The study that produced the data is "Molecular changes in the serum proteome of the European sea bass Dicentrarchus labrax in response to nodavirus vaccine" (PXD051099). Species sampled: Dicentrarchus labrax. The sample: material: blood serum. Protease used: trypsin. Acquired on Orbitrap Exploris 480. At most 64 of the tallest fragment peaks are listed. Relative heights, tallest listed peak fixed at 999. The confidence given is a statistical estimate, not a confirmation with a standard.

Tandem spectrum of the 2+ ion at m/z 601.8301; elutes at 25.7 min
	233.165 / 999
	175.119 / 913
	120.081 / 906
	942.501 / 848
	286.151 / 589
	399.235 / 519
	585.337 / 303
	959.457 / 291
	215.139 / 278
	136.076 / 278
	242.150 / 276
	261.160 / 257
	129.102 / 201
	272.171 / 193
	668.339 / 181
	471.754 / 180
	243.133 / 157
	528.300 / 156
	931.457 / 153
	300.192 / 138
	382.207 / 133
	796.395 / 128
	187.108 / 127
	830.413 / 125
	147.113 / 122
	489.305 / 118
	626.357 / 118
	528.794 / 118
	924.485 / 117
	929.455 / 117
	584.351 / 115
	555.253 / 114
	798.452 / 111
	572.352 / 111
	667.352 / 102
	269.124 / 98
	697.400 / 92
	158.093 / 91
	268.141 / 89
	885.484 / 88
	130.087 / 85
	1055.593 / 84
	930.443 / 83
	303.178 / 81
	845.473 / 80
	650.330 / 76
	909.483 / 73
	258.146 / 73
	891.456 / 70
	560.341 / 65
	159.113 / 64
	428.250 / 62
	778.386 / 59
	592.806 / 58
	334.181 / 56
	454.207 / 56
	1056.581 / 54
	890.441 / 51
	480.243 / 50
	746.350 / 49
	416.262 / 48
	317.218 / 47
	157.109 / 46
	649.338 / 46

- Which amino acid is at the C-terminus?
  K = lysine.

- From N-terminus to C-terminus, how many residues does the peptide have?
  11 residues.

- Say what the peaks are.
  147.113  y1 +K
489.305  y4 +TLQ
626.357  y5 +H
697.400  y6 +A
798.452  y7 +T
885.484  y8 +S
942.501  y9 +G
471.754  y9^2
1055.593  y10 +L
528.300  y10^2
261.160  b2 +FL
129.102  y1-H2O
130.087  y1-NH3
258.146  y2-NH3
924.485  y9-H2O
233.165  a2
120.081  imm F

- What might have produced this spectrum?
  FLGSTAHTLQK
Certainty: very strong

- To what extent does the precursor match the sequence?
  Compared with the calculated m/z (601.8300), the error amounts to +0.1 ppm.

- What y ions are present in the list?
  y1, y4, y5, y6, y7, y8, y9 and y10.

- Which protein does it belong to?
  Coagulation factor IX (f9a, A0A8P4GQN2), residues 404 to 414.

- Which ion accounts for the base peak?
  mz=233.165; ion=a2; description=the first 2 residues (FL), charge 1+, minus CO